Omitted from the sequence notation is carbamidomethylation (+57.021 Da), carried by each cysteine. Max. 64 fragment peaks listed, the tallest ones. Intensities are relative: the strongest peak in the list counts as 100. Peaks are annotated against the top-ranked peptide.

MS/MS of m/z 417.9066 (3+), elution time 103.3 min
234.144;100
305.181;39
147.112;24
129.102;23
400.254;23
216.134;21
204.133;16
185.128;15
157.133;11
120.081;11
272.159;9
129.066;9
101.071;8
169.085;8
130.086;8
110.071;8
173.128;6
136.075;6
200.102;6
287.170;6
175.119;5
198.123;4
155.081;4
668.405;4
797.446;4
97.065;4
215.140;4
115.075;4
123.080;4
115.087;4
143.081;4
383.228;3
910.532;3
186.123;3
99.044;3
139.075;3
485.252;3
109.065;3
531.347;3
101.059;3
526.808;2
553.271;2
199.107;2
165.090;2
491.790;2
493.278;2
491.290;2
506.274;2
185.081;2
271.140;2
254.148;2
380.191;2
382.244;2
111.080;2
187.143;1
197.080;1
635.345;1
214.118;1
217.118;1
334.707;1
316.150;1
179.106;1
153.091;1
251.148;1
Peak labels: y1 +K (147.112) | y2 +S (234.144) | y3 +A (305.181) | y5 +LL (531.347) | y6 +H (668.405) | y6 2+ (334.707) | y7 +E (797.446) | y8 +L (910.532) | y9 2+ +A (491.290) | y10 2+ +A (526.808) | b2 +AG (129.066) | b3 +A (200.102) | b4 +A (271.140) | y1-H2O (129.102) | y1-NH3 (130.086) | y2-H2O (216.134) | y2-NH3 (217.118) | y2-NH3 2+ (109.065) | y3-H2O (287.170) | y4-H2O (400.254) | a2 (101.071) | int AA-CO (115.087) | int AA (143.081) | int AL-CO (157.133) | int AL (185.128) | int AAA (214.118) | int HL (251.148) | int LAS-H2O (254.148) | int LAS (272.159) | int LEH (380.191) | int LEHL (493.278) | imm H (110.071) | y9 2+ isotope (491.790)
Proposed peptides:
#1 AGAAALEHLLASK	0.99
Modifications: none | Chemical formula: C55H94N16O17 | Precursor error: -0.3 ppm | Bonds covered: 10 of 12 | From protein: Centrosomal protein of 131 kDa (Cep131, Q62036) | Precursor neutral mass: 1250.698 Da | Order not fixed by the main ion series: A1-G2

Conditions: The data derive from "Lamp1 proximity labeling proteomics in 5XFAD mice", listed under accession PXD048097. The analysed material came from Mus musculus. Conditions of this sample: treatment: proximity labeling with Lamp1 bait. The peptides come from proteins digested with trypsin. The instrument was Q Exactive, and the fragmentation method was HCD.